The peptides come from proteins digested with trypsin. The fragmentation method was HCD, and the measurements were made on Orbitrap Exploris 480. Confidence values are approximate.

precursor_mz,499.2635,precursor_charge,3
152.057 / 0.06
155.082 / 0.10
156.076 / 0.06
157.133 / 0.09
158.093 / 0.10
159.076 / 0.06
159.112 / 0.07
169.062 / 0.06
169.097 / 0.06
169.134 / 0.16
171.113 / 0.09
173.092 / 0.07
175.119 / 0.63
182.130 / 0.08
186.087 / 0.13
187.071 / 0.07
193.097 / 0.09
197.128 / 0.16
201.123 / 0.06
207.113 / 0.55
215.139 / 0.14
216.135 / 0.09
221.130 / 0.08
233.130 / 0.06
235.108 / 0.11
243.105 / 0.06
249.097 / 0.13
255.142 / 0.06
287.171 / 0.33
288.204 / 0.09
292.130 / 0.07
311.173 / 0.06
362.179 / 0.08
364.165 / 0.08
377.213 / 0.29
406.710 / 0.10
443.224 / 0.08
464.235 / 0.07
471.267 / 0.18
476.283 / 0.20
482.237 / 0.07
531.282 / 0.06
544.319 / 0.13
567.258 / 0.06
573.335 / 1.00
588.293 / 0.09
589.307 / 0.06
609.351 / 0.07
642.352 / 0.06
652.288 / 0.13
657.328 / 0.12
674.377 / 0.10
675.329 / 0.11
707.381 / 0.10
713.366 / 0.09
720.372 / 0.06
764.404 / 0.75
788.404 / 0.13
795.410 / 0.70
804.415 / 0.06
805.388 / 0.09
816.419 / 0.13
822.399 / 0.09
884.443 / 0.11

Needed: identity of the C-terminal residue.
Arginine (R).

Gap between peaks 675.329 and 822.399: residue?
Subtraction gives 147.070, which matches the residue mass of phenylalanine (F) (147.068).

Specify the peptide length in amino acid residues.
Length: 14 residues.

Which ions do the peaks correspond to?
175.119 -> y1+ +R, 377.213 -> y3+ +TT, 476.283 -> y4+ +V, 573.335 -> y5+ +P, 674.377 -> y6+ +T, 216.135 -> b2+ +SK, 287.171 -> b3+ +A, 675.329 -> b7+, 822.399 -> b8+ +F, 158.093 -> y1-NH3+

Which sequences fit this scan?
SKATEGTFTPVTTR - confident, 99%
Probably mixed in: AYGYQQIR, charge 2, m/z 499.76; its peaks: 235.108 -> b2+, 288.204 -> y2+, 292.130 -> b3+, 544.319 -> y4+, 707.381 -> y5+, 764.404 -> y6+